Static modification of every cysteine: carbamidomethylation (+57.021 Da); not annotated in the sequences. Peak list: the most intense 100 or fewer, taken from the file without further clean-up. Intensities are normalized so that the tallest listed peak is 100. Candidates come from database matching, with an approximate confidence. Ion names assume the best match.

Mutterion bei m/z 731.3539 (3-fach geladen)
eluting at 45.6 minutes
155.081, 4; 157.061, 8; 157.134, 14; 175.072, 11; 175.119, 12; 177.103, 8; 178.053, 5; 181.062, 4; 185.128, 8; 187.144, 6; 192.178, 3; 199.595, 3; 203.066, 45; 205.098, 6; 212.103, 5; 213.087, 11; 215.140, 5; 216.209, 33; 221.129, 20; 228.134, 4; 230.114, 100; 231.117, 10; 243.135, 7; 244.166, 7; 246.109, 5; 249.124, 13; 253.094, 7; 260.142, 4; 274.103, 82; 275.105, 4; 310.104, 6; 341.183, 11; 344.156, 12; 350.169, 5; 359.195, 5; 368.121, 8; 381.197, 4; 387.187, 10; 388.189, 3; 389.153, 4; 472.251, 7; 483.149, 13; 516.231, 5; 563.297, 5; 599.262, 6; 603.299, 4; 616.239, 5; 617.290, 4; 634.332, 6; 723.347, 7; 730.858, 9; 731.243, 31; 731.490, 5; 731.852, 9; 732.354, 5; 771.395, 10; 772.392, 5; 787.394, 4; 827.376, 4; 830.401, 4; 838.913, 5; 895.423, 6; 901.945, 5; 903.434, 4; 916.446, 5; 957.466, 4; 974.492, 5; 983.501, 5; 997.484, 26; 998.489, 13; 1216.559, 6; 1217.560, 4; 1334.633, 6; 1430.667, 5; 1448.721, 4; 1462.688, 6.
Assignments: y2 (230.114) | b3 (274.103) | b2 (203.066) | internal-AL-CO (157.134) | y3 (344.156) | y2-NH3 (213.087) | a2 (175.072) | y2 iso1 (231.117) | b4 (387.187) | internal-GF-CO (177.103) | internal-AL (185.128) | y4 (472.251) | internal-LE (243.135) | internal-GF (205.098) | y12 (1462.688) | internal-TL-CO (187.144) | b6-H2O (599.262) | a4 (359.195) | y2-H2O (212.103) | y14 2+ (838.913) | a3 (246.109) | internal-TL (215.140) | b5 (516.231) | b9-H2O (916.446) | b3 iso1 (275.105) | internal-LN (228.134) | y15 2+ (903.434) | internal-MK (260.142) | y14-NH3 2+ (830.401) | b4 iso1 (388.189)
Putative peptide: SDALETLGFLNHYQMKNPN (prob. 99%)
Modifications: none; Error: +1.4 ppm; Intensity explained: 52%; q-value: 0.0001; Source protein: Heterogeneous nuclear ribonucleoprotein L (HNRNPL, P14866); Position in protein: 553-571; Organism: Homo sapiens; Measured neutral mass: 2191.040 Da; Cleavage: one end was not made by the enzyme; Residues the ladder does not order: S1-D2, T6-L7, G8-M15, P18-N19

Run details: The sample material stems from Homo sapiens. Proteins were proteolysed with trypsin.